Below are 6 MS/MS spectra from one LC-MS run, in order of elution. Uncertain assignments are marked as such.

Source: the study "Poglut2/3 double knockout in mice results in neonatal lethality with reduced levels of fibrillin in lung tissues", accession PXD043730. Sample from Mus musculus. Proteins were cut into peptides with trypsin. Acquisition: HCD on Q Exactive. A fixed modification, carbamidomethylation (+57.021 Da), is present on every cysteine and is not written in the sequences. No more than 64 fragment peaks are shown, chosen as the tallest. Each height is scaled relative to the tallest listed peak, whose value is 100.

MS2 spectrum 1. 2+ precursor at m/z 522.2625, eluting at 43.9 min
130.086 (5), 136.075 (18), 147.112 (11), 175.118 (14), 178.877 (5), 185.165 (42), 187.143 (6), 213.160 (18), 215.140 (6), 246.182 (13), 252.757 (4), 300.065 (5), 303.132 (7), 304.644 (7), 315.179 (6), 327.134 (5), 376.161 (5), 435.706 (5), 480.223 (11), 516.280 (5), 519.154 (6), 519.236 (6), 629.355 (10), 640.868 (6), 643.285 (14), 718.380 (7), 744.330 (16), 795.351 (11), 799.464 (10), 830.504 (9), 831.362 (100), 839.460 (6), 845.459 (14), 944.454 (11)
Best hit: VLSTYSW(+31.99)R 0.90
Intensity explained: 59%; Bonds covered: 6 of 7; Taxon: Mus musculus
Annotation: 175.118 y1, 480.223 y3, 643.285 y4, 744.330 y5, 831.362 y6, 944.454 y7, 213.160 b2, 376.161 y2-NH3, 185.165 a2, 136.075 immonium Y

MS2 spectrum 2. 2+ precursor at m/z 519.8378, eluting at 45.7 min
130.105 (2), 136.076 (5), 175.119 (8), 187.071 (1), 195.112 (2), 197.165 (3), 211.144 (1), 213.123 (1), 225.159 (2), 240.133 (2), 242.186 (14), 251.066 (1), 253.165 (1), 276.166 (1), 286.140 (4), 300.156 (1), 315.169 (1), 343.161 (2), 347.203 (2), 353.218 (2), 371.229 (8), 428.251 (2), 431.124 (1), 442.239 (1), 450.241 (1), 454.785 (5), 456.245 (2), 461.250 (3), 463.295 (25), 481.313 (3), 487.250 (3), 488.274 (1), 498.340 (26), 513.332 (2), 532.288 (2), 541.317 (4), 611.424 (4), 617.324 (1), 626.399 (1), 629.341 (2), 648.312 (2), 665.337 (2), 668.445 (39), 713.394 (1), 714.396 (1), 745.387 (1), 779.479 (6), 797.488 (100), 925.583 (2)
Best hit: LKEVAPLLR 0.75
Annotation: 175.119 y1, 498.340 y4, 668.445 y6, 797.488 y7, 925.583 y8, 463.295 y8^2, 242.186 b2, 371.229 b3, 481.313 y4-NH3, 779.479 y7-H2O, 454.785 y8-NH3^2, 225.159 b2-NH3, 353.218 b3-H2O, 211.144 internal PL, 300.156 internal EVA, 428.251 internal KEVA

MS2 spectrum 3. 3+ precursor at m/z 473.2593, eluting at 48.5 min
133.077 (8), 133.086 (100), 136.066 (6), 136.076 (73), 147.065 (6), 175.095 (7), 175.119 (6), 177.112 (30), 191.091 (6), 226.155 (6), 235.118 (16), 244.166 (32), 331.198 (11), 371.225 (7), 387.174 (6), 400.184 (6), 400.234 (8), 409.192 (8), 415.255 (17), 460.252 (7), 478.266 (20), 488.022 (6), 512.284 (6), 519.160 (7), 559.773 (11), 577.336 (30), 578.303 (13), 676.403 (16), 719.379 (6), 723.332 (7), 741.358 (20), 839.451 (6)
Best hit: AKGTGYYVVFSPK selected as M+1 0.99
Intensity explained: 42%; Bonds covered: 5 of 12; Taxon: Mus musculus
Annotation: 244.166 y2, 331.198 y3, 478.266 y4, 577.336 y5, 676.403 y6, 741.358 b7, 226.155 y2-H2O, 460.252 y4-H2O, 136.076 immonium Y

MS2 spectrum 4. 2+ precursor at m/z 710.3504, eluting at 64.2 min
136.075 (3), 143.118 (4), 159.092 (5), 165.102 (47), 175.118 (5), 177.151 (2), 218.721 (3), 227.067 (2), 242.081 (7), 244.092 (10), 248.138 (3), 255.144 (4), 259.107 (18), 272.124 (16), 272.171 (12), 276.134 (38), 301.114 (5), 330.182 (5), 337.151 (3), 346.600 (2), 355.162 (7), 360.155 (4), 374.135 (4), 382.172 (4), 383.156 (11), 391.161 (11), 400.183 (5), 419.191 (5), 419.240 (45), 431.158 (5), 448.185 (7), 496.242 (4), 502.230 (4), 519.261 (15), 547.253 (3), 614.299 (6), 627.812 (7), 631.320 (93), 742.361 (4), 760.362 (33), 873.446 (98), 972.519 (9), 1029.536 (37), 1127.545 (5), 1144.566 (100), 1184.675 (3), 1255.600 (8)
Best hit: M(+15.99)KDGQELQIADR 0.50
Annotation: 175.118 y1, 972.519 y8, 1029.536 y9, 1144.566 y10, 276.134 b2, 391.161 b3, 448.185 b4, 1127.545 y10-NH3, 259.107 b2-NH3, 374.135 b3-NH3, 431.158 b4-NH3, 614.299 b11-H2O^2, 248.138 a2, 301.114 internal DGQ

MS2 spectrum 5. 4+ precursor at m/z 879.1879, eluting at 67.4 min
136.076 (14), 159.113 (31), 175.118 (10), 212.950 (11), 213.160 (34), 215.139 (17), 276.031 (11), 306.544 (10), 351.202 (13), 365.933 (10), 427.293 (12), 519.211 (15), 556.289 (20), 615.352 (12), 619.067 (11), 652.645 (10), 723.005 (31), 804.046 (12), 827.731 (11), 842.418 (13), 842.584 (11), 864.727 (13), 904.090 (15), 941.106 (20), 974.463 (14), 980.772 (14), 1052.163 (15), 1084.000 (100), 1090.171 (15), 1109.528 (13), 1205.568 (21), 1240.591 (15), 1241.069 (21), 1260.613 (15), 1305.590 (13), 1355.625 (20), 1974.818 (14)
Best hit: VLLTFTQTEAELPEEECEGPKPPTDRPCLR selected as M+1 0.90
Intensity explained: 44%; Bonds covered: 8 of 29; Taxon: Mus musculus
Annotation: 175.118 y1, 351.202 y5^2, 556.289 y9^2, 1084.000 y18^2, 723.005 y18^3, 1240.591 y21^2, 1355.625 y23^2, 904.090 y23^3, 213.160 b2, 427.293 b4, 215.139 internal LT

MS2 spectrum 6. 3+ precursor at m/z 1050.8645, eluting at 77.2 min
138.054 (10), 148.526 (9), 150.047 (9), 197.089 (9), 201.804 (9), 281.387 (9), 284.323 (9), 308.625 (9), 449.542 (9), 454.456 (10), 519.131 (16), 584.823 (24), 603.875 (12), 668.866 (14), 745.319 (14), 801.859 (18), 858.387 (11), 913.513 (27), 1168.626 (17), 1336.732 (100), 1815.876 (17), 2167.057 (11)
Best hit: FVSPEQHACSW(+31.99)QLLVPAPGTPTGGELALR 0.35
Annotation: 913.513 y9, 1168.626 y12, 584.823 y12^2, 1336.732 y14, 668.866 y14^2, 745.319 b12^2, 801.859 b13^2, 858.387 b14^2